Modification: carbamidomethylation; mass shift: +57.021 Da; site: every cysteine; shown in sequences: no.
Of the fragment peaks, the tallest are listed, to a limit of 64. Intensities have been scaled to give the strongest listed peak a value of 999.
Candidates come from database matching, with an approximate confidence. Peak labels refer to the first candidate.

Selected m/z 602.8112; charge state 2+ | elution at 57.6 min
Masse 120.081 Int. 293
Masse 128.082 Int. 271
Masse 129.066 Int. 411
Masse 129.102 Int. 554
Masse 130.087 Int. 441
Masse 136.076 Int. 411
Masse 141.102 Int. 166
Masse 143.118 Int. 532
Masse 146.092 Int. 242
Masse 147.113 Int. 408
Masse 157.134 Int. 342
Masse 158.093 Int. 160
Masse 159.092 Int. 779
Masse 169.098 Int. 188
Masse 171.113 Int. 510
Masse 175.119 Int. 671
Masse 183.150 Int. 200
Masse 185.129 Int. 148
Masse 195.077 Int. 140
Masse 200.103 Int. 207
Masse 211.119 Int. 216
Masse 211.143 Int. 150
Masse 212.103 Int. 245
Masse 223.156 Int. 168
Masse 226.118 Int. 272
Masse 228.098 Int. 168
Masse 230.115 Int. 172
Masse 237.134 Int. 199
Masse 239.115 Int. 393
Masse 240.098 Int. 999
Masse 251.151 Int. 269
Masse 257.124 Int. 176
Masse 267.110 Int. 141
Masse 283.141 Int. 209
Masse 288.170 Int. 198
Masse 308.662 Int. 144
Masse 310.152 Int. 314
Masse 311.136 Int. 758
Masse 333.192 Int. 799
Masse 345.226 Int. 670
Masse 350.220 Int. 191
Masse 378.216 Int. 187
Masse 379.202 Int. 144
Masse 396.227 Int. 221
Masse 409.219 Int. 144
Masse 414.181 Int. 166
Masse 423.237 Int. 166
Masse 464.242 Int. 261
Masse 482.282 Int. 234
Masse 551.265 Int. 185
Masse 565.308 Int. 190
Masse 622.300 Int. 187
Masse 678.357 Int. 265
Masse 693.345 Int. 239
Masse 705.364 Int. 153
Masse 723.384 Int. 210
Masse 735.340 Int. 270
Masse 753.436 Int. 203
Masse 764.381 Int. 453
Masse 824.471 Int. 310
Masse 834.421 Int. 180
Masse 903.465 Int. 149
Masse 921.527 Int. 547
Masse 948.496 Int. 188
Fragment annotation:
y1 +K	147.113
y2 +W	333.192
y4 +SM	551.265
y5 +A	622.300
y6 +A	693.345
y7 +A	764.381
y9 +AI	948.496
b2 +QQ	257.124
y1-H2O	129.102
y1-NH3	130.087
b2-H2O	239.115
b2-NH3	240.098
b3-H2O	310.152
b3-NH3	311.136
b4-H2O	423.237
b6-H2O	565.308
b8-H2O	723.384
AAS-H2O internal	212.103
AAS internal	230.115
Imm-W	159.092
Possible sequences:
- QQAIAAASMWK [firm, 99%]
PTMs: none | Precursor error: +0.7 ppm | Matched intensity: 41% | Bond coverage: 7 of 10 | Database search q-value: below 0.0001 | Protein match: Oligopeptide ABC transporter, oligopeptide-binding protein (oppA2, B4EXB1) | Position in protein: 401-411 | Species: Proteus mirabilis | Observed mass: 1203.608 Da | Order taken from the database: A3-I4, S8-M9

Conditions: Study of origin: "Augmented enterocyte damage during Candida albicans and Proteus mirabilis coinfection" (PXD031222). The study covers Candida albicans and Proteus mirabilis HI4320. Sample conditions: strain: HI4320; medium: KBM cell culture medium; treatment: none (unconditioned medium); time: 5 h. Digestion enzyme: trypsin. Run on Q Exactive HF.